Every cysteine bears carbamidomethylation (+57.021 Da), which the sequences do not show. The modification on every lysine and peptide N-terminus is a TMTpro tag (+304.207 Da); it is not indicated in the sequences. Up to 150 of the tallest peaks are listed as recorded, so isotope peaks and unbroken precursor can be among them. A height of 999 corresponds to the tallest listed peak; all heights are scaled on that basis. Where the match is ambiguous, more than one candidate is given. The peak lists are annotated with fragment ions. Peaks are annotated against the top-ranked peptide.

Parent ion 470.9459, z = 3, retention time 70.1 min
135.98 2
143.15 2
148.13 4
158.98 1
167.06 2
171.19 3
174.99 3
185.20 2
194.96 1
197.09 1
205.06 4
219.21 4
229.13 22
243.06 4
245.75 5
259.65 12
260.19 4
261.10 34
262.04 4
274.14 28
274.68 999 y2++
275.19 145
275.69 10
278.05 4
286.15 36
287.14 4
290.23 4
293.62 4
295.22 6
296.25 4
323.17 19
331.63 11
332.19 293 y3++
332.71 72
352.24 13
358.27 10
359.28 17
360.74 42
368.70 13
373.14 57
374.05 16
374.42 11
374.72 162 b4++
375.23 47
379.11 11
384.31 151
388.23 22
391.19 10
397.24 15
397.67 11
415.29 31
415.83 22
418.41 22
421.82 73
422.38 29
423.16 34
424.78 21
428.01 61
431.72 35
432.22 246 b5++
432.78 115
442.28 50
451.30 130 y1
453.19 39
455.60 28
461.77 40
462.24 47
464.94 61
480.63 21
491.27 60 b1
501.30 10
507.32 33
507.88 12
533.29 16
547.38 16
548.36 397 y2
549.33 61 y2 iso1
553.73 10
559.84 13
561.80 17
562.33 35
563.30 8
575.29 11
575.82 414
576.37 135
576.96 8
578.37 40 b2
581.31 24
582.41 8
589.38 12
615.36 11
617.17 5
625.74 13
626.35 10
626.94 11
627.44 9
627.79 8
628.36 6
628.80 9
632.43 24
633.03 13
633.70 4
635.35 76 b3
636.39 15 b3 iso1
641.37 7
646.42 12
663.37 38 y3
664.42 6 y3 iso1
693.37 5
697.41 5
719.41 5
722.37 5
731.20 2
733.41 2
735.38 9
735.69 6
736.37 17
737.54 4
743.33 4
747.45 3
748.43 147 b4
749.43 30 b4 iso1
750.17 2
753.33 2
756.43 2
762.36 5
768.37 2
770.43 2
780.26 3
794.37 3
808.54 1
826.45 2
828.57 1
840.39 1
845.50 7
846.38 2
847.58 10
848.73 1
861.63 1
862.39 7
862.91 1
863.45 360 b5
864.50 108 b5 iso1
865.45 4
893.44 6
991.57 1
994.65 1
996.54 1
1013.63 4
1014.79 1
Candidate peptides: {"WSGLDPK": "high"}
PTMs: only the fixed ones | Molecular formula: C53[13C]14H105N11[15N]4O17 | Monoisotopic mass: 1409.8164 Da | Matched intensity: 54% | Bonds covered: 6 of 6 | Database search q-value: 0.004 | From protein: Protein translocase subunit SecD (secD, A0A291Q484) | Residues: 557-563 | Measured neutral mass: 1409.816 Da | Order not shown by the fragments: none

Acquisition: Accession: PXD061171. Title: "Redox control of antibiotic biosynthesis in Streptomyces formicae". This sample is of Streptomyces formicae origin. Sample details: material: whole-cell biomass; medium: SFM agar; time: 5 days growth. Peptides were generated by digestion with trypsin. Mass spectrometer: Orbitrap Eclipse. Fragmentation method: CID. Fragment tolerance: 0.5 m/z.